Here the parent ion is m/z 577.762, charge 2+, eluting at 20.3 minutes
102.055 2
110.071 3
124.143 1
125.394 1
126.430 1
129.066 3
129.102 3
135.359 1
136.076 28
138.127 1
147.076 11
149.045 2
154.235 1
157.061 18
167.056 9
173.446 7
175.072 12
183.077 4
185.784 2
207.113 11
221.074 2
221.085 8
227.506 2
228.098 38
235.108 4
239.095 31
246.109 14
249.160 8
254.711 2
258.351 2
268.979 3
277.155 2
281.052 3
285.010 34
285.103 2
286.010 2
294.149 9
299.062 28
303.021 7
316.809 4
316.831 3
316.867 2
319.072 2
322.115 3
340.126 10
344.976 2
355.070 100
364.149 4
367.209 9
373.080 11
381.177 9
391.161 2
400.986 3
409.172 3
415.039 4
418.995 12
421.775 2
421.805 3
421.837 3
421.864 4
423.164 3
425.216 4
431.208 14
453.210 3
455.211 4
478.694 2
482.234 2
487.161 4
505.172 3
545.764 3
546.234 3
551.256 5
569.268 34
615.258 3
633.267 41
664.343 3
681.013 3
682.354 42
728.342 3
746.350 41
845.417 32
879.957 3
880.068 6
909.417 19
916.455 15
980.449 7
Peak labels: 110.07 imm. H; 129.10 y1-H2O; 136.08 imm. Y; 147.08 a2; 157.06 b2-H2O; 175.07 b2; 228.10 b3-H2O; 246.11 b3; 294.15 y2; 322.12 int. SDH-H2O; 340.13 int. SDH; 367.21 y3-CH4SO; 381.18 a4; 391.16 b4-H2O; 409.17 b4; 431.21 y3; 453.21 int. ISDH; 455.21 y7++; 482.23 y4-CH4SO; 487.16 int. SDHM[+15.9949]; 545.76 precursor-CH4SO++; 546.23 y4; 569.27 y5-CH4SO; 615.26 y5-H2O; 633.27 y5; 682.35 y6-CH4SO; 728.34 y6-H2O; 746.35 y6; 845.42 y7-CH4SO; 909.42 y7; 916.46 y8-CH4SO; 980.45 y8
Best candidate: SSAYISDHM[+15.9949]K [99%]
Modified residues: oxidation on M9
Intensity explained: 54%
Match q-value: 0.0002
Protein match: Myc-associated zinc finger protein (MAZ, P56270)
Residues whose order the peaks leave open: M9-K10

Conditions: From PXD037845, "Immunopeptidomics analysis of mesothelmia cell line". The sample comes from Homo sapiens. The peptides were not produced by a protease digestion step. Spectra from Orbitrap Fusion.